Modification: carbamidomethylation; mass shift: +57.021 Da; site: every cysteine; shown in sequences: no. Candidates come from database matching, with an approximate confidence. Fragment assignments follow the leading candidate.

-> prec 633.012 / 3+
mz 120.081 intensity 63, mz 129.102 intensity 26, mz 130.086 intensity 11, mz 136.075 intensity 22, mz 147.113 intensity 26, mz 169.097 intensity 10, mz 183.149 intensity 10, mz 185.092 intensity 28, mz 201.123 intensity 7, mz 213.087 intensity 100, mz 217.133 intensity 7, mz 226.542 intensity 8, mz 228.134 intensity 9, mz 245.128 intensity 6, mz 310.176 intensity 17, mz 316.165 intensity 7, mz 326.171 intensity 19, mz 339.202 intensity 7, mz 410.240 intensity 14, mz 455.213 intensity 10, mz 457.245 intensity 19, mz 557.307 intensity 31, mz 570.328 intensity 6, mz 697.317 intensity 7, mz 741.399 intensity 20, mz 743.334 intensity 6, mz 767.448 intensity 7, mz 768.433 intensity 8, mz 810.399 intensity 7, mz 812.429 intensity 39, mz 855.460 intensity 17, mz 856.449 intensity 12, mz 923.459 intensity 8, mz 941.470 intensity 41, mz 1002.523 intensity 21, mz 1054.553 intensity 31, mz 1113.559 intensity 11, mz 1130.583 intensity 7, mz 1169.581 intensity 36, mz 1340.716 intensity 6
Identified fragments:
147.11	y1 +K
855.46	y7
1002.52	y8 +F
1130.58	y9 +Q
1340.72	y11 +PL
245.13	b2 +FP
316.17	b3 +A
557.31	b5 +IQ
767.45	b7 +PL
129.10	y1-H2O
130.09	y1-NH3
1113.56	y9-NH3
217.13	a2
339.20	int. IQP
410.24	int. PAIQ
120.08	immonium F
Possible identities:
* FPAIQPLQFSEEHILK - 0.99
Elemental formula: C90H137N21O24 | Monoisotopic mass: 1896.0145 Da | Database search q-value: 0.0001 | Neutral mass: 1896.014 Da

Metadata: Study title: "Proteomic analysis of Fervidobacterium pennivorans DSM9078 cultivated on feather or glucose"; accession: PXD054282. The origin of the sample is Fervidobacterium pennivorans DSM 9078. Experimental condition: strain: DSM 9078; genome: CP003260. Protease: trypsin. Data were collected on Orbitrap Exploris 480.